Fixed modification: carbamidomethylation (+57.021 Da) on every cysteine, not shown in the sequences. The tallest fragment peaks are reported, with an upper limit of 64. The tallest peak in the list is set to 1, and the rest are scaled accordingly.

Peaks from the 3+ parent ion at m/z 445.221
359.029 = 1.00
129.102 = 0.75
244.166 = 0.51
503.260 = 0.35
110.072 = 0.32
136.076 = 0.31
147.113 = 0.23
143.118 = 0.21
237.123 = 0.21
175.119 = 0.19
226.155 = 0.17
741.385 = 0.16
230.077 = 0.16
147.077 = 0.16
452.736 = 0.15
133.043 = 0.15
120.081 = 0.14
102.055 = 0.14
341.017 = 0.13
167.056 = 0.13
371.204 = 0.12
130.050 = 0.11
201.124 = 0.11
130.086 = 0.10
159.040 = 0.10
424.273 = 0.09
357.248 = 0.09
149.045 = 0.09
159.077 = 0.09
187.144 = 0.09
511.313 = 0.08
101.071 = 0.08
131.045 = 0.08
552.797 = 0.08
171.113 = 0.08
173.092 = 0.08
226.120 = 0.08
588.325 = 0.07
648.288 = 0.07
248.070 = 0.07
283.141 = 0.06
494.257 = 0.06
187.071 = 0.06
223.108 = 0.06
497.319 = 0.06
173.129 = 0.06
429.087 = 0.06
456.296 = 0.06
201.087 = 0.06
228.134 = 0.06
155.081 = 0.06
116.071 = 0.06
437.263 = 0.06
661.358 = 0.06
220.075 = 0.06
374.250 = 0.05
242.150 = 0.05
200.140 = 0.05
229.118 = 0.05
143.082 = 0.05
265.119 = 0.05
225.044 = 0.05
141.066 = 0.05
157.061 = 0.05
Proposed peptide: [Carbamyl]-DAVTYTEHAKR, probability 80%; something unlisted, probability 20%
Observed mass: 1332.641 Da
Peak annotations:
| m/z | ion |
|---|---|
| 175.119 | y1 |
| 374.250 | y3 |
| 511.313 | y4 |
| 371.204 | y6++ |
| 452.736 | y7++ |
| 503.260 | y8++ |
| 552.797 | y9++ |
| 159.040 | b1 |
| 230.077 | b2 |
| 494.257 | y8-H2O++ |
| 131.045 | a1 |
| 102.055 | imm E |
| 110.072 | imm H |
| 136.076 | imm Y |

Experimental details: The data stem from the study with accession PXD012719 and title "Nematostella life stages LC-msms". Material from Nematostella vectensis was analysed. Digestion was done with trypsin. The spectra come from Q Exactive, and fragmentation was by HCD.